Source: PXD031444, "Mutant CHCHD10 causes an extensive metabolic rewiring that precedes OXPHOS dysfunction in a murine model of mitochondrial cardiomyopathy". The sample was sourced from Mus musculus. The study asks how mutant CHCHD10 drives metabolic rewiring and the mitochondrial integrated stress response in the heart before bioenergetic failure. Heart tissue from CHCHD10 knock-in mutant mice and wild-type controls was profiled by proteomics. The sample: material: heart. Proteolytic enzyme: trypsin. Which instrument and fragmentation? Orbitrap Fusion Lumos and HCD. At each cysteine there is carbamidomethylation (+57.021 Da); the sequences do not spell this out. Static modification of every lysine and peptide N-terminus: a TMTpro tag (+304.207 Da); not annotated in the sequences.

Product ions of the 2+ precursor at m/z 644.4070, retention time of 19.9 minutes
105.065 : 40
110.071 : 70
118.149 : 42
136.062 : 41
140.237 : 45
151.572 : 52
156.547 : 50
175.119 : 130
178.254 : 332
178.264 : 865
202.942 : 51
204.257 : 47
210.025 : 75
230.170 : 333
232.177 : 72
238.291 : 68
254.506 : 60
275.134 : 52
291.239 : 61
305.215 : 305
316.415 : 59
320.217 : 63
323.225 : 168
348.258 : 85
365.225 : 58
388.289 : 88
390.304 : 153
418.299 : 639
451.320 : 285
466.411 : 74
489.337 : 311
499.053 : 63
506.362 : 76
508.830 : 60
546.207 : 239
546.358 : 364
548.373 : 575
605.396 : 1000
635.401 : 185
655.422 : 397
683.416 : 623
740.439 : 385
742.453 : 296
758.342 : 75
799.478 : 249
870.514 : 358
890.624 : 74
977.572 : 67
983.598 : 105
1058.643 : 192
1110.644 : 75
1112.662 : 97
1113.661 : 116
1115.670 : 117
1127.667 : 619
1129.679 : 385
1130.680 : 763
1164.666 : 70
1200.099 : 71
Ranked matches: {"LAGHGPK": 0.99}
Mods: only the fixed ones; Molecular formula: C46[13C]14H100N12[15N]4O14; Monoisotopic mass: 1286.7956 Da; Precursor error: +3.0 ppm; Share of listed intensity explained: 50%; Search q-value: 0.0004; Observed mass: 1286.799 Da; Order not fixed by the main ion series: none
Fragment matches: imm H 110.071; tag ion 305.215; a1 390.304; b1 418.299; y1 451.320; b2 489.337; b3 546.358; y2 548.373; y3 605.396; p-18(2+) 635.401; a4 655.422; b4 683.416; b5 740.439; y4 742.453; y5 799.478; y6 870.514